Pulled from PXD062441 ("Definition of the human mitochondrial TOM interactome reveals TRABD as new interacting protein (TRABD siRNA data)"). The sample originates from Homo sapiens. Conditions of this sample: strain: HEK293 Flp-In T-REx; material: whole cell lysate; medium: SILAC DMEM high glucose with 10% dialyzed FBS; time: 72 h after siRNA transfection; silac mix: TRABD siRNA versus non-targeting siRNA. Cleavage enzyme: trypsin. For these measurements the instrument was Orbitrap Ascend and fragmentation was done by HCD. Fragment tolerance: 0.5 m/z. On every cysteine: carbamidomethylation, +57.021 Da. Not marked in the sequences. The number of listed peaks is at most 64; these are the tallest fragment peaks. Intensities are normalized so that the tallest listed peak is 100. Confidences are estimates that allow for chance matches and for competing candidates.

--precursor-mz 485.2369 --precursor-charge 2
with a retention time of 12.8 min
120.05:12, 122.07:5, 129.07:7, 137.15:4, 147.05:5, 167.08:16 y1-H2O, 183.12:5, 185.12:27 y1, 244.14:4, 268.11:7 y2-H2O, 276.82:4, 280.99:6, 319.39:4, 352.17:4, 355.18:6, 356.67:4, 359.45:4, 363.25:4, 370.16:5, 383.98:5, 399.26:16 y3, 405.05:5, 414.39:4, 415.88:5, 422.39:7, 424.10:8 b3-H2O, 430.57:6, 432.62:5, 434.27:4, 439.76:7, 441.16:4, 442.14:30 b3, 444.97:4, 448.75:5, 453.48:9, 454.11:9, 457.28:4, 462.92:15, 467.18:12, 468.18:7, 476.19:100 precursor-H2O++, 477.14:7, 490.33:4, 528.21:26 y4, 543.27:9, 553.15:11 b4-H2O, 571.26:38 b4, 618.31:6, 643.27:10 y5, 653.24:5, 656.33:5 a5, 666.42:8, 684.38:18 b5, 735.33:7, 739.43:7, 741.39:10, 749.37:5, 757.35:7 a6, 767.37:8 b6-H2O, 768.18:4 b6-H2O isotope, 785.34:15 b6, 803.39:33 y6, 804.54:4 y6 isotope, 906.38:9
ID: R[Label:13C(6)15N(4)]CDELTR[Label:13C(6)15N(4)]
Estimated confidence: 99%
Molecular formula: C24[13C]12H64N6[15N]8O14S
Monoisotopic mass: 968.4613 Da
Mass error: -2.1 ppm
Share of listed intensity explained: 58%
Taxon: Homo sapiens
Precursor neutral mass: 968.459 Da
Residues the ladder does not order: none